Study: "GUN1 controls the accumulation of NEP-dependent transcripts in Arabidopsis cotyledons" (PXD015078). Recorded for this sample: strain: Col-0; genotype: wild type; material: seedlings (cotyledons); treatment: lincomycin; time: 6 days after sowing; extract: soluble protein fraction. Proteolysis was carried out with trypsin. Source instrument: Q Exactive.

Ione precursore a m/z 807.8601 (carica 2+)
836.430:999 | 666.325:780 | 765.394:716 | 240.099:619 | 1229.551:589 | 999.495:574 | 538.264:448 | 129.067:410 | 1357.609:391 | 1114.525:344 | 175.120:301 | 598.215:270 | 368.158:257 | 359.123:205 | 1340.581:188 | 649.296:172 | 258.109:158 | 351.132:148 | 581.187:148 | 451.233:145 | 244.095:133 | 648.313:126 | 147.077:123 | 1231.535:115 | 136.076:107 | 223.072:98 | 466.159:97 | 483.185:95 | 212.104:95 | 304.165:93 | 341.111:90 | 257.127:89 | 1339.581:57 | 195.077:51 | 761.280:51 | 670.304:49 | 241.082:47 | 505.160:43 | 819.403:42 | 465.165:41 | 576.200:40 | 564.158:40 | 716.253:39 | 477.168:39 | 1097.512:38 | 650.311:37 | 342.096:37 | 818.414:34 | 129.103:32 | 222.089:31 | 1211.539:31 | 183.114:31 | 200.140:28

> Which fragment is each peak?
136.076 = immonium Y | 175.120 = y1 | 240.099 = b2-18 | 241.082 = b2-17 | 244.095 = internal QD | 257.127 = internal QQ | 258.109 = b2 | 304.165 = y2 | 359.123 = internal QDD | 368.158 = b3-18 | 451.233 = y3 | 465.165 = internal DDYA | 483.185 = b4-18 | 538.264 = y4 | 598.215 = b5-18 | 648.313 = y5-18 | 649.296 = y5-17 | 666.325 = y5 | 670.304 = y11-18^2 | 761.280 = b6-18 | 765.394 = y6 | 818.414 = y7-18 | 819.403 = y7-17 | 836.430 = y7 | 999.495 = y8 | 1114.525 = y9 | 1211.539 = y10-18 | 1229.551 = y10 | 1340.581 = y11-17 | 1357.609 = y11

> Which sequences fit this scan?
{"EQQDDYAVQSFER": "secure"}

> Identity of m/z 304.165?
The identity of the m/z 304.165 peak is y2: the last 2 residues (ER), charge 1+.

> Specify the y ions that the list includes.
y1, y2, y3, y4, y5, y6, y7, y8, y9, y10 and y11.

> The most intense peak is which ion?
m/z 836.430 represents y7, namely the last 7 residues (AVQSFER), charge 1+.

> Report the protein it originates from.
Acetyl-CoA acetyltransferase 2 (ACCT2, Q8S4Y1), residues 182 to 194 (other genes whose proteins hold it: 1).